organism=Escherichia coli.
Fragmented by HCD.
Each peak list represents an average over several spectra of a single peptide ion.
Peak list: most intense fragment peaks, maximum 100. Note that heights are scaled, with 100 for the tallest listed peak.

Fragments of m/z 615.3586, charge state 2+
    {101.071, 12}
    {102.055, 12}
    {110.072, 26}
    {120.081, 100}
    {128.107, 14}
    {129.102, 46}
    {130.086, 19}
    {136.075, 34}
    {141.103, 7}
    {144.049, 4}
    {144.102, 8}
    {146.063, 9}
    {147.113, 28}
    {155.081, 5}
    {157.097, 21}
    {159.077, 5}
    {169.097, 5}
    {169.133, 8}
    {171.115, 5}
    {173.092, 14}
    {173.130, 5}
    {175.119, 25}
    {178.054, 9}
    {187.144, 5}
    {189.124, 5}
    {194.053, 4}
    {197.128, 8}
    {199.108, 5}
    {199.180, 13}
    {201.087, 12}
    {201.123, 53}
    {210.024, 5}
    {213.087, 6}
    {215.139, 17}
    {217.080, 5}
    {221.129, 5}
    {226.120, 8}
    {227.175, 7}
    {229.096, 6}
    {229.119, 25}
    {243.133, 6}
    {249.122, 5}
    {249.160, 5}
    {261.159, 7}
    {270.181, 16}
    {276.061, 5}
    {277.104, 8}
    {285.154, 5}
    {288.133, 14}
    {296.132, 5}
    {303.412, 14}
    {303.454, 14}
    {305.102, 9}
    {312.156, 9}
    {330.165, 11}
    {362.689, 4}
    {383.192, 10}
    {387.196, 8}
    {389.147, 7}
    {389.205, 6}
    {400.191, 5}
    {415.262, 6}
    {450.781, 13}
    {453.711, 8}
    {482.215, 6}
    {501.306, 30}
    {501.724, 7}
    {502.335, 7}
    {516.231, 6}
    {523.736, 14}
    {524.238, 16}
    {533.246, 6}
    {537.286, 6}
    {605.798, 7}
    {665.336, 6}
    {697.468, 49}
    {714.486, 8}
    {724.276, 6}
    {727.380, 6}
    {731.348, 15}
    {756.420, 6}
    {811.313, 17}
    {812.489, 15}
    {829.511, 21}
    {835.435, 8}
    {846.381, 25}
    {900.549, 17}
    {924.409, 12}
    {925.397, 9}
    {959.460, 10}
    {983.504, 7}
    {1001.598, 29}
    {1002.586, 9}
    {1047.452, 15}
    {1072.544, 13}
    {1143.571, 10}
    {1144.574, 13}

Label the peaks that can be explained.
a2 (201.12) | y6-NH3 (697.47) | y1-H2O (129.10) | y9++ (501.31) | y9 (1001.60) | y1 (147.11) | b2 (229.12) | y7 (829.51) | y1-NH3 (130.09) | y8 (900.55) | y7-NH3 (812.49) | y8++ (450.78) | Imm-Q (101.07) | b3 (330.17) | b4-H2O (383.19) | b3-H2O (312.16) | y9 isotope (1002.59) | y6 (714.49) | y4 (502.34) | b5 (516.23) | y7++ (415.26)

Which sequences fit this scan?
DITADVLKQVK
Match probability: 99%
Runners-up: none

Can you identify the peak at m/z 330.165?
m/z 330.165 is identified as b3, representing the first 3 residues (DIT), charge 1+.